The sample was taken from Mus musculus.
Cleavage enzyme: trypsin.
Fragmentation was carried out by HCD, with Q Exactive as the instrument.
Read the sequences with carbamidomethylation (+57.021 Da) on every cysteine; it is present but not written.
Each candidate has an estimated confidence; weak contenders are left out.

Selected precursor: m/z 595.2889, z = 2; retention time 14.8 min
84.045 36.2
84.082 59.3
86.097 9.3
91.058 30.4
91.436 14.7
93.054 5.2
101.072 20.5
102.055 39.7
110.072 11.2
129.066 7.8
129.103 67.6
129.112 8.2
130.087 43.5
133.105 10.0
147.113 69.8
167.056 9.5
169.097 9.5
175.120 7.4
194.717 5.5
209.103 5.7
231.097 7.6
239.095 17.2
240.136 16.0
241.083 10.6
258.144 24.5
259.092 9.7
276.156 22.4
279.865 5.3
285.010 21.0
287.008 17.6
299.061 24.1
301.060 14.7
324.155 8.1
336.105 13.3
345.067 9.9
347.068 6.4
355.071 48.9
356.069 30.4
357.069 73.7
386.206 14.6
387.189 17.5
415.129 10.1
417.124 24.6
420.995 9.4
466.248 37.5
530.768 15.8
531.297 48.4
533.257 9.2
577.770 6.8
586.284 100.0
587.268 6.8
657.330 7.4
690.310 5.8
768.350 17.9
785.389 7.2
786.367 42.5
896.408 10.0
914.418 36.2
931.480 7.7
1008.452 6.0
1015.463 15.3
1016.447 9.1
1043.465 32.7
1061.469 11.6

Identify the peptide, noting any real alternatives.
EEERLEQEK - 98%

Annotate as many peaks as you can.
147.113 is y1 +K, 276.156 is y2 +E, 533.257 is y4 +EQ, 931.480 is y7 +ERL, 466.248 is y7(2+), 530.768 is y8(2+) +E, 259.092 is b2 +EE, 657.330 is b5 +ERL, 786.367 is b6 +E, 914.418 is b7 +Q, 1043.465 is b8 +E, 129.103 is y1-18, 130.087 is y1-17, 258.144 is y2-18, 386.206 is y3-18, 387.189 is y3-17, 241.083 is b2-18, 768.350 is b6-18, 896.408 is b7-18, 102.055 is a1, 231.097 is a2, 586.284 is parent-18(2+), 84.045 is immonium E-18, 84.082 is immonium K-17, 86.097 is immonium L/I, 101.072 is immonium Q, 129.112 is immonium R

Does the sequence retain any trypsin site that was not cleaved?
1 altogether: after R4.

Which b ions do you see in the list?
b2, b5, b6, b7 and b8.

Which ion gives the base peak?
At m/z 586.284 the ion is parent-18(2+), which denotes the whole peptide after loss of water.

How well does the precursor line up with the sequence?
Compared with the calculated m/z (595.2884), the error amounts to +0.8 ppm.